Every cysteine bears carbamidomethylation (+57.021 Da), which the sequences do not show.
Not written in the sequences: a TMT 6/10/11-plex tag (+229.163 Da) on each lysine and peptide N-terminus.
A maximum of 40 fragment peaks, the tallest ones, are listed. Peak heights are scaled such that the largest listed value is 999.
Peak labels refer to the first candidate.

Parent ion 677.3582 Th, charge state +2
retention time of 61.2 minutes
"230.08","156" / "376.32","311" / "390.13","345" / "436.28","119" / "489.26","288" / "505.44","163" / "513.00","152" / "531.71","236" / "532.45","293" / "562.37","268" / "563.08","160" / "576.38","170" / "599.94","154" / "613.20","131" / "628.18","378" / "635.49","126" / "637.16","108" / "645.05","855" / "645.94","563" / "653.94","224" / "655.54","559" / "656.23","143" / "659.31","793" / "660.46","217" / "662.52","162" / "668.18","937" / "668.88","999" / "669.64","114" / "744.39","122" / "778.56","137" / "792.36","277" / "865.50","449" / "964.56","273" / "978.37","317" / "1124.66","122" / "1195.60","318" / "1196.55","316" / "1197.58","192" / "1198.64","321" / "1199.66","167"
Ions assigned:
376.32: y(1)
505.44: y(2)
562.37: y(3)
778.56: y(5)
865.50: y(6)
964.56: y(7)
489.26: b(2)
576.38: b(3)
792.36: b(5)
978.37: b(7)
390.13: b(1) or y(5) 2+
668.18: precursor-H2O 2+
Candidate peptides:
- CVSSEGEK	0.99
PTMs: only the fixed ones; Matched intensity: 32%; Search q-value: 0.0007; Neutral mass: 1352.702 Da; Residues whose order the peaks leave open: S4-E5

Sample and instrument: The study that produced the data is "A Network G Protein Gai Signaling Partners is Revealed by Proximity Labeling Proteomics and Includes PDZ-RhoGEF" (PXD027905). Biological source: Homo sapiens. Proteolysis was carried out with trypsin. Recorded with CID fragmentation (instrument: Orbitrap Fusion). Low-resolution MS/MS; allow 0.5 m/z on fragment masses.